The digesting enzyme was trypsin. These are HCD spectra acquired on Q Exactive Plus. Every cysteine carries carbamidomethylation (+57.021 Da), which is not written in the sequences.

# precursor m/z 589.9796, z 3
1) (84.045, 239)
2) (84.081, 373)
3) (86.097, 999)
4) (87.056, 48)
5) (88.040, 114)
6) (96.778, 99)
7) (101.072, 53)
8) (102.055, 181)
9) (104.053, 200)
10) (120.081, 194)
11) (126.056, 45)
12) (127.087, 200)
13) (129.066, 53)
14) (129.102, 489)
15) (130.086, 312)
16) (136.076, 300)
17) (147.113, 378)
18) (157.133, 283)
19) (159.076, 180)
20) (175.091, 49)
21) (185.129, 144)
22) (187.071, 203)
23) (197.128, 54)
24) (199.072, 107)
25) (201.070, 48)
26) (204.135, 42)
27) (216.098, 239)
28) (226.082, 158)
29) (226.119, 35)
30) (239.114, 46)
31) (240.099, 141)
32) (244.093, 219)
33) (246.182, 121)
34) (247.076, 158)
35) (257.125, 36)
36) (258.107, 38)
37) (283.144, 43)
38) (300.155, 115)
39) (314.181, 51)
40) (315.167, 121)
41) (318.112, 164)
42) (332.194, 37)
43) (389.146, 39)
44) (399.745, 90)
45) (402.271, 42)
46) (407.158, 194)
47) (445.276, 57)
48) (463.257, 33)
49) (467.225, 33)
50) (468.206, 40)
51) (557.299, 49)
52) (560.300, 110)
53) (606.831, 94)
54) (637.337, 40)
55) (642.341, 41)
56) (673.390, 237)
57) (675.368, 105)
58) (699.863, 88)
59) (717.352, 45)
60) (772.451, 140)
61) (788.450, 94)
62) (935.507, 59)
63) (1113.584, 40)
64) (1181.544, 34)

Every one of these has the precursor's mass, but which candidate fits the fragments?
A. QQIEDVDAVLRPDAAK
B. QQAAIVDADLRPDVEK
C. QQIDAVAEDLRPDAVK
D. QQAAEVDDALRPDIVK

C, namely QQIDAVAEDLRPDAVK. Matched ions (b and y): 3 for A, 2 for B, 9 for C and 3 for D.

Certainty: confident, 99%
Peak identities: {"immonium E-H2O": 84.045, "immonium K-NH3": 84.081, "immonium L/I": 86.097, "immonium D": 88.040, "a(1)": 101.072, "immonium E": 102.055, "y(1)-H2O": 129.102, "y(1)-NH3": 130.086, "y(1)": 147.113, "b(2)-H2O": 239.114, "b(2)-NH3": 240.099, "y(2)": 246.182, "b(2)": 257.125, "int(IDA)": 300.155, "y(7) 2+": 399.745, "b(4)-H2O": 467.225, "b(4)-NH3": 468.206, "y(10) 2+": 557.299, "y(11) 2+": 606.831, "b(6)-H2O": 637.337, "y(12) 2+": 642.341, "y(13) 2+": 699.863, "b(13)-H2O 2+": 717.352, "y(10)": 1113.584}
Further peaks fit a co-eluting peptide: NEYVLDIQGK [z=2] - y(2) 204.135, b(2) 244.093, y(3) 332.194, b(3) 407.158, y(4) 445.276, y(5) 560.300, y(6) 673.390, y(7) 772.451